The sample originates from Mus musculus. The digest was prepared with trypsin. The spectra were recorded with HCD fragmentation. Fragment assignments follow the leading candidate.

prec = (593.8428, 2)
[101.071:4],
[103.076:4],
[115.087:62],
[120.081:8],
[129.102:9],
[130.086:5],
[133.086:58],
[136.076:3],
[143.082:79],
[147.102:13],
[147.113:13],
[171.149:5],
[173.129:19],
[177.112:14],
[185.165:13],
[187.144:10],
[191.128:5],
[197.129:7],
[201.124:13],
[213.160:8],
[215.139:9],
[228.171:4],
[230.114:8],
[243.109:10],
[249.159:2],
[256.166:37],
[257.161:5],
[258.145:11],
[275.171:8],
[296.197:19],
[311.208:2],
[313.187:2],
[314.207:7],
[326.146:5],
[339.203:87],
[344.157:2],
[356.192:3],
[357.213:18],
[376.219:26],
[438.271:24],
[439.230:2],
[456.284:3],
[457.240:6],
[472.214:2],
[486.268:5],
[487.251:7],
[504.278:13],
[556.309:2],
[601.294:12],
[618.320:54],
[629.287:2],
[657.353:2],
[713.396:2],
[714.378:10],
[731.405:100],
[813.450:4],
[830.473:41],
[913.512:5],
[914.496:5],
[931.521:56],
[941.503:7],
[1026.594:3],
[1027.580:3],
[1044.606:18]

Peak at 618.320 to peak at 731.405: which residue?
The separation is 113.085, consistent with leucine or isoleucine (L/I) at residue mass 113.084.

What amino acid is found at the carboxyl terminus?
Lysine, written K.

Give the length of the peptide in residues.
The peptide is 10 residues long.

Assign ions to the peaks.
y1 147.113; y2 275.171; y3 376.219; y4 504.278; y5 618.320; y6 731.405; y7 830.473; y8 931.521; y9 1044.606; b1 143.082; b2 256.166; b3 357.213; b4 456.284; y1-H2O 129.102; y1-NH3 130.086; y2-H2O 257.161; y2-NH3 258.145; y4-H2O 486.268; y4-NH3 487.251; y5-NH3 601.294; y6-H2O 713.396; y6-NH3 714.378; y7-NH3 813.450; y8-H2O 913.512; y8-NH3 914.496; y9-H2O 1026.594; y9-NH3 1027.580; b3-H2O 339.203; b4-H2O 438.271; a1 115.087; a2 228.171; internal TV-CO 173.129; internal VI-CO 185.165; internal LT-CO 187.144; internal LT-H2O 197.129; internal TV 201.124; internal VI 213.160; internal LT 215.139; internal QT 230.114; internal NQ 243.109; internal LTV-H2O 296.197; internal LTV 314.207; internal NQT-H2O 326.146; internal NQT 344.157; internal INQ 356.192; internal INQT 457.240; internal NQTQ 472.214; immonium Q 101.071

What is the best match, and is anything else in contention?
* [Carbamyl]-VLTVINQTQK | 85%
* something unlisted | 15%

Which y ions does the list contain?
y1, y2, y3, y4, y5, y6, y7, y8 and y9.